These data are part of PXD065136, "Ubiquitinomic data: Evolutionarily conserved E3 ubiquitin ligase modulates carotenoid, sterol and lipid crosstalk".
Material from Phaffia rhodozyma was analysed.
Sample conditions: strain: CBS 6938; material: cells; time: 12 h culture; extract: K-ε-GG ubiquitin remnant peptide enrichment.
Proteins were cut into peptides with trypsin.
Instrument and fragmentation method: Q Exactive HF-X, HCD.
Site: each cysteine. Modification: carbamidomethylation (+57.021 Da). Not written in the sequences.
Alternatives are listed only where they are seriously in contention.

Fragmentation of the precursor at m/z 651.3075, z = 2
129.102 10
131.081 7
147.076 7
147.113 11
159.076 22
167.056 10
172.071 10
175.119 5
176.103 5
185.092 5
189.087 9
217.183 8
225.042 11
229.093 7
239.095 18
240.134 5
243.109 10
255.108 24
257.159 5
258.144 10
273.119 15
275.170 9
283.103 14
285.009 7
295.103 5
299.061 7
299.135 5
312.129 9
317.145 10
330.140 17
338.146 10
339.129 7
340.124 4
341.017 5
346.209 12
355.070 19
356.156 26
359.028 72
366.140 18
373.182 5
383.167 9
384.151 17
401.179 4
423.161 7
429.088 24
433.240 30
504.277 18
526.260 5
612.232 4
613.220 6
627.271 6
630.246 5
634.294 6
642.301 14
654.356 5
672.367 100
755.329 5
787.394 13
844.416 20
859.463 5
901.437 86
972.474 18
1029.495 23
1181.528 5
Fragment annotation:
147.113	y1+
275.170	y2+
346.209	y3+
433.240	y4+
504.277	y5+
672.367	y7+
787.394	y8+
844.416	y9+
901.437	y10+
972.474	y11+
1029.495	y12+
159.076	b2+
273.119	b3+
330.140	b4+
401.179	b5+
630.246	b8+
129.102	y1-H2O+
257.159	y2-H2O+
258.144	y2-NH3+
654.356	y7-H2O+
255.108	b3-H2O+
312.129	b4-H2O+
383.167	b5-H2O+
384.151	b5-NH3+
612.232	b8-H2O+
613.220	b8-NH3+
131.081	a2+
373.182	a5+
642.301	precursor-H2O++
172.071	internal GN
229.093	internal GNG
240.134	internal PAA
243.109	internal NGA
526.260	internal PAASAQ
Peptide: TGNGAGGDPAASAQK [high]
Elemental formula: C51H84N18O22; Calculated mass: 1300.6008 Da; Bond coverage: 12 of 14; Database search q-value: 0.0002; From protein: SNARE protein TLG1/Syntaxin 6 (A0A0F7SXU4); Location: 468-482; Order not fixed by the main ion series: T1-G2, P9-A10